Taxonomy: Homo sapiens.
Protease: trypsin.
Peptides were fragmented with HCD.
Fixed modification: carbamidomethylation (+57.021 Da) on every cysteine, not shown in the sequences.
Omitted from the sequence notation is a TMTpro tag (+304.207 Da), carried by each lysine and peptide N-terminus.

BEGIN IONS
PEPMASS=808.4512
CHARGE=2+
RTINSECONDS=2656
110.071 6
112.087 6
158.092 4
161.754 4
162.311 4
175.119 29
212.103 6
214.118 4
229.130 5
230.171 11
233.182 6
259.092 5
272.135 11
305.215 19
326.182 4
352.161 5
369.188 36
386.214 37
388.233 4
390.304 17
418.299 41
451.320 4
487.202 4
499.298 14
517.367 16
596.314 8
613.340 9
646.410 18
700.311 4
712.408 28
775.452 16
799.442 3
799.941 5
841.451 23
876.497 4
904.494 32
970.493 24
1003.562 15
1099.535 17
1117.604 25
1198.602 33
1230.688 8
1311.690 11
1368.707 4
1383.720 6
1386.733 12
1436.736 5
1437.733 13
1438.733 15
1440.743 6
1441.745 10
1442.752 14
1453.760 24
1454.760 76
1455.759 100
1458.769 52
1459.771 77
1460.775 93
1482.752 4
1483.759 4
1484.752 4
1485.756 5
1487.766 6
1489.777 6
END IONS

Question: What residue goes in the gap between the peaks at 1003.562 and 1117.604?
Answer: The difference is 114.042, which corresponds to asparagine (N), residue mass 114.043.

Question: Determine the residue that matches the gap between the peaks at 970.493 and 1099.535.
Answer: The two peaks differ by 129.042; this matches glutamate (E), residue mass 129.043.

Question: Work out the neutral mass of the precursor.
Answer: Computed: 1614.888 Da. Method: (m/z − 1.00728) × 2.

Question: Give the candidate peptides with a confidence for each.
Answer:
1. LVEEEVNIPNR [99%]

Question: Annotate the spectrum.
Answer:
b1 418.299
y3 386.214
y3-NH3 369.188
y10 1198.602
b5 904.494
y1 175.119
y6 712.408
b7 1117.604
y8 970.493
y7 841.451
whole tag 305.215
b3 646.410
y9 1099.535
a1 390.304
b4 775.452
b2 517.367
b6 1003.562
y4 499.298
y2-NH3 272.135
y5 613.340
b8 1230.688
y5-NH3 596.314
int PN 212.103
immonium R-NH3 112.087
int EE 259.092
prec-NH3^2 799.941
y1-NH3 158.092
int VEEE 487.202
int VN 214.118
a5 876.497
prec-H2O^2 799.442